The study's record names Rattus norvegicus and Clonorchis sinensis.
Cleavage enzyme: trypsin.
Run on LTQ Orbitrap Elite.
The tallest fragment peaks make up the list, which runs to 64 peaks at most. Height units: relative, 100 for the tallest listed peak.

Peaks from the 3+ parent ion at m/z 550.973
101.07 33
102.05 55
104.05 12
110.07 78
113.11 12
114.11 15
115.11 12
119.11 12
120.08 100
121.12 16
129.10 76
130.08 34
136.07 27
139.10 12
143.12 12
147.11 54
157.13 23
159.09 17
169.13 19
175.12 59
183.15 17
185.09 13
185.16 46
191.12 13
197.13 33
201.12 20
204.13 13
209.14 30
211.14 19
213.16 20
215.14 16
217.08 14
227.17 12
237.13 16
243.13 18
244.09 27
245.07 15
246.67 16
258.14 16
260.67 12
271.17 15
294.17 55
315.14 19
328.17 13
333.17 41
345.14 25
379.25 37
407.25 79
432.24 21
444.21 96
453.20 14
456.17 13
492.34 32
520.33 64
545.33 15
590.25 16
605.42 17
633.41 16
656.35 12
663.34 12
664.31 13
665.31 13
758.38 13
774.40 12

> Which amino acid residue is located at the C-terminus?
K, lysine.

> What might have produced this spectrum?
* RHILLETDQLVGEK (strong)

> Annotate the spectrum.
ion	m/z
imm Q	101.07
imm E	102.05
imm H	110.07
y1-H2O	129.10
y1-NH3	130.08
y1	147.11
b3²⁺	204.13
y2-H2O	258.14
b4²⁺	260.67
b2	294.17
y3	333.17
internal TDQ	345.14
a3	379.25
b3	407.25
y4	432.24
a4	492.34
b4	520.33
y5	545.33
a5	605.42
b5	633.41
y6-NH3	656.35

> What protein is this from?
Triosephosphate isomerase (CSKR_103624, A0A8T1LZ32, Clonorchis sinensis), residues 100 to 113 (other genes whose proteins hold it: 1).